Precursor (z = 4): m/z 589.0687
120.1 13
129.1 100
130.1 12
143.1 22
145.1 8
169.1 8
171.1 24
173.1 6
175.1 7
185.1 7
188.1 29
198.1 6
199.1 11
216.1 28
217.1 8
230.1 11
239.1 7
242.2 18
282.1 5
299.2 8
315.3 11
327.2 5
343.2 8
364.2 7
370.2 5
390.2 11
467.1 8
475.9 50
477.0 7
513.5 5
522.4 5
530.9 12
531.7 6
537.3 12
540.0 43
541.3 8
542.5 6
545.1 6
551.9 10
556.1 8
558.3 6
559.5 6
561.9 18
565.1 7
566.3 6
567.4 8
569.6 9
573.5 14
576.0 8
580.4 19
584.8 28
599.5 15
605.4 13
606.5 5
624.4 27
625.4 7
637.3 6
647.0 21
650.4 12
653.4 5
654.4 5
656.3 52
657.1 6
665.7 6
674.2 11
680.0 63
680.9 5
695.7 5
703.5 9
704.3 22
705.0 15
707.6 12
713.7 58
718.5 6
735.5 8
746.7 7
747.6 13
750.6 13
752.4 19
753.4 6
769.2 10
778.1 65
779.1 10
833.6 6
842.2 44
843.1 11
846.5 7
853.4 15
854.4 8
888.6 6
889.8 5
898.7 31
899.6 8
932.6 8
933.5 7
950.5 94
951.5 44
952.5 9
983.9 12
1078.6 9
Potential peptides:
1. NTTAGIIKFDTIKPTQSFQSR (confident)
Mods: none
Calculated mass: 2352.2438 Da
Precursor error: +0.8 ppm
Share of listed intensity explained: 58%
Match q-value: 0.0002
Neutral mass: 2352.246 Da
Fragment matches: 120.1 F immonium, 175.1 y1, 188.1 a2, 198.1 b2-H2O, 199.1 b2-NH3, 216.1 b2, 299.2 b3-H2O, 370.2 b4-H2O, 390.2 y3, 475.9 y8++, 537.3 y4, 540.0 y9++, 558.3 b6, 561.9 y14+++, 584.8 precursor-H2O++++, 599.5 y15+++, 624.4 y5, 625.4 y5 isotope, 647.0 y11++, 653.4 b7-H2O, 656.3 y17+++, 680.0 y18+++, 704.3 y12++, 713.7 y19+++, 752.4 y6, 753.4 y6 isotope, 778.1 y13++, 842.2 y14++, 853.4 y7, 854.4 y7 isotope, 898.7 y15++, 932.6 y8-H2O, 950.5 y8, 951.5 y8 isotope, 983.9 y17++, 1078.6 y9

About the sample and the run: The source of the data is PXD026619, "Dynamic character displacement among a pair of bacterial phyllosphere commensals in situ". The study covers Rhizobium sp. Leaf68 and Sphingomonas sp. Leaf257. enzyme=trypsin. Peptides were fragmented with HCD and the spectra were recorded on Orbitrap Fusion. Expect fragment mass errors of up to 0.5 m/z.